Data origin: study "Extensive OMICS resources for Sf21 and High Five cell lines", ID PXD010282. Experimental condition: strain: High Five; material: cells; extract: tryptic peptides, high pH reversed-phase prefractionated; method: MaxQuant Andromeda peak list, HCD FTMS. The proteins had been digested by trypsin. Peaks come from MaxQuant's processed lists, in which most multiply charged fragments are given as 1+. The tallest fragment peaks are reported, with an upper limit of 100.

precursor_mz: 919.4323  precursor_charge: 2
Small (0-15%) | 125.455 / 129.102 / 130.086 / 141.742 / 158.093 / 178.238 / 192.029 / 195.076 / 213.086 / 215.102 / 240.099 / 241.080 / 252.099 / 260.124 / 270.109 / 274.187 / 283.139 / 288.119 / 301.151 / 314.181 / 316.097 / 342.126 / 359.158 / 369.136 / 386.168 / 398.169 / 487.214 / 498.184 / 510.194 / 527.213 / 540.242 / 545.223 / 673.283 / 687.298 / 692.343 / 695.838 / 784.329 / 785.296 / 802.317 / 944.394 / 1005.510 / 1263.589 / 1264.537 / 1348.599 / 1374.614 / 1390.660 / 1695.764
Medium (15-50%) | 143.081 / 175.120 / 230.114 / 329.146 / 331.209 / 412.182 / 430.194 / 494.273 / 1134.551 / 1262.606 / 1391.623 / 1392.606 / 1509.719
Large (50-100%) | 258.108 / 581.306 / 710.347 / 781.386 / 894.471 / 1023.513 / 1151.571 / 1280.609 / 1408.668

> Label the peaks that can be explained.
[(175.12, "y1"), (274.19, "y2"), (331.21, "y3"), (494.27, "y4"), (581.31, "y5"), (710.35, "y6"), (781.39, "y7"), (894.47, "y8"), (1023.51, "y9"), (1151.57, "y10"), (1280.61, "y11"), (1408.67, "y12"), (1509.72, "y13"), (143.08, "b1"), (258.11, "b2"), (329.15, "b3"), (430.19, "b4"), (687.30, "b6"), (944.39, "b8"), (158.09, "y1-NH3"), (314.18, "y3-NH3"), (692.34, "y6-H2O"), (1005.51, "y9-H2O"), (1134.55, "y10-NH3"), (1262.61, "y11-H2O"), (1263.59, "y11-NH3"), (1390.66, "y12-H2O"), (695.84, "y12-H2O++"), (240.10, "b2-H2O"), (412.18, "b4-H2O"), (540.24, "b5-H2O"), (230.11, "a2"), (301.15, "a3"), (270.11, "internal-DAT-H2O"), (288.12, "internal-DAT"), (359.16, "internal-TQE"), (386.17, "internal-QEQ"), (487.21, "internal-TQEQ")]

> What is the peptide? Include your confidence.
[+43.0058]-VDATQEQELAESYGVR (prob. 0.90)

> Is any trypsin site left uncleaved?
No missed cleavages.

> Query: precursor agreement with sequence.
Using the theoretical m/z of 919.4318, one obtains an error of +0.6 ppm.